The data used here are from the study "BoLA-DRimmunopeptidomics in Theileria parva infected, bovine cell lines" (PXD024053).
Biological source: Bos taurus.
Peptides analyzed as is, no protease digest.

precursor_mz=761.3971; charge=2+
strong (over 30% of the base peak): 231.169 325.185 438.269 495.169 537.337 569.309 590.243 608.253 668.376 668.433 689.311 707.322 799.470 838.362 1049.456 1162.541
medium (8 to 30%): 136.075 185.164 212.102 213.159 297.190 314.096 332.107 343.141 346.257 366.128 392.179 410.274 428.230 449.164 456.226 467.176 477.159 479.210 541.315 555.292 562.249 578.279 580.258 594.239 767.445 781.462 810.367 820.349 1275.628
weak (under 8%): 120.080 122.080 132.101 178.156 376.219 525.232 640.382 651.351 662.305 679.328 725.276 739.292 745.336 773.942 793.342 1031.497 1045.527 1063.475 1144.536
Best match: ESDYIVM(+15.99)PNILVL (very strong)
Modifications: oxidation on M7 | Protein: Scavenger receptor class B member 1 (SCARB1, O18824) | Species: Bos taurus | Order taken from the database: E1-D3, P8-L11
What each peak is: [(132.101, "y1"), (136.075, "imm Y"), (213.159, "y2-H2O"), (231.169, "y2"), (314.096, "b3-H2O"), (325.185, "internal PNI"), (332.107, "b3"), (366.128, "internal SDY"), (376.219, "internal YIV"), (392.179, "internal DYI"), (438.269, "internal PNIL"), (467.176, "a4"), (477.159, "b4-H2O"), (479.210, "internal SDYI"), (495.169, "b4"), (537.337, "internal PNILV"), (580.258, "a5"), (590.243, "b5-H2O"), (608.253, "b5"), (668.433, "y6"), (679.328, "a6"), (689.311, "b6-H2O"), (707.322, "b6")]